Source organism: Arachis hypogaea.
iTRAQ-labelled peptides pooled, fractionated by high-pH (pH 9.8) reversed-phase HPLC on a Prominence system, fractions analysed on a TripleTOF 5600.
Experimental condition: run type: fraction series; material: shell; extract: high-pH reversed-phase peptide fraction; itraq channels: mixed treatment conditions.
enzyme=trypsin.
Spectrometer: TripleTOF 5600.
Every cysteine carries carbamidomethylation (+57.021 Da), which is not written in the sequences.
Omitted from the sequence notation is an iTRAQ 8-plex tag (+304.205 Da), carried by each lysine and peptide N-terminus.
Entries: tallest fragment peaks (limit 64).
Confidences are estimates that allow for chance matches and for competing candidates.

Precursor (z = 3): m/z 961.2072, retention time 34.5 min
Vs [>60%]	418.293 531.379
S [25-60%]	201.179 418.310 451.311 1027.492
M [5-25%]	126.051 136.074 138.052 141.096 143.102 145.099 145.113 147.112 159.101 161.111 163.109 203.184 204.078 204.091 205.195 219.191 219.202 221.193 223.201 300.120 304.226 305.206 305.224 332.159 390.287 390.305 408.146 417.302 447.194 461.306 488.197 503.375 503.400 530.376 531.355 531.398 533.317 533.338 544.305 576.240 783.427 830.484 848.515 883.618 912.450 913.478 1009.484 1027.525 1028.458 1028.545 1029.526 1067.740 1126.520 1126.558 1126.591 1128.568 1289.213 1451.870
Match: IDSYEDVPAYDELALKK
Probability: 99%
PTMs: only the fixed ones | Chemical formula: C110[13C]21H209N28[15N]3O40 | Cleavages seen: 9 of 16 | Order not fixed by the main ion series: S3-Y4, P8-L13, A14-L15
Ion assignments: Imm-Y 136.07 | int PAY 332.16 | a1 390.31 | b1 418.29 | y1 451.31 | b2 533.32 | b4 783.43 | y2 883.62 | b5 912.45 | b6-H2O 1009.48 | b6 1027.49 | y4 1067.74 | b7 1126.56